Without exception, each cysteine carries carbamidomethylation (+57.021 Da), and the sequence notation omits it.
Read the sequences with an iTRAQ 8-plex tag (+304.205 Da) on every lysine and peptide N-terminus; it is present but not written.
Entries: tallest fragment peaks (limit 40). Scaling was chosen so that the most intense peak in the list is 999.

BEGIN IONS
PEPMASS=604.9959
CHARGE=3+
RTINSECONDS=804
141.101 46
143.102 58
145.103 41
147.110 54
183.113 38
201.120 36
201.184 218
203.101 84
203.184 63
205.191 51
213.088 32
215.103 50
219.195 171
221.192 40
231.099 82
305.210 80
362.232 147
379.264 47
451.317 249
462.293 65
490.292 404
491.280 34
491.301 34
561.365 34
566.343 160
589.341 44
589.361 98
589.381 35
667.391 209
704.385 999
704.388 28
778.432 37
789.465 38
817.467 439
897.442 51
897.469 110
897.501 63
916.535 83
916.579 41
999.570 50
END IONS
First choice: GQVDLVTETDK (firm)
Modifications: only the fixed ones
Share of listed intensity explained: 48%
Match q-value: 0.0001
Residues whose order the peaks leave open: T7-E8
Fragment assignments:
internal VD: 215.103
tag ion: 305.210
b1: 362.232
y1: 451.317
a2: 462.293
b2: 490.292
a3: 561.365
y2: 566.343
b3: 589.361
y3: 667.391
b4: 704.388
y4-H2O: 778.432
b5: 817.467
y5: 897.469
b6: 916.535
b7-H2O: 999.570

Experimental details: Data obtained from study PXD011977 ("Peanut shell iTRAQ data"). The sample originates from Arachis hypogaea. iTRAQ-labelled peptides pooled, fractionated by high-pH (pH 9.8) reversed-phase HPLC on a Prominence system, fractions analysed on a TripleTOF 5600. Sample conditions: run type: fraction series; material: shell; extract: high-pH reversed-phase peptide fraction; itraq channels: mixed treatment conditions. The digest was prepared with trypsin. Analysis was carried out on TripleTOF 5600.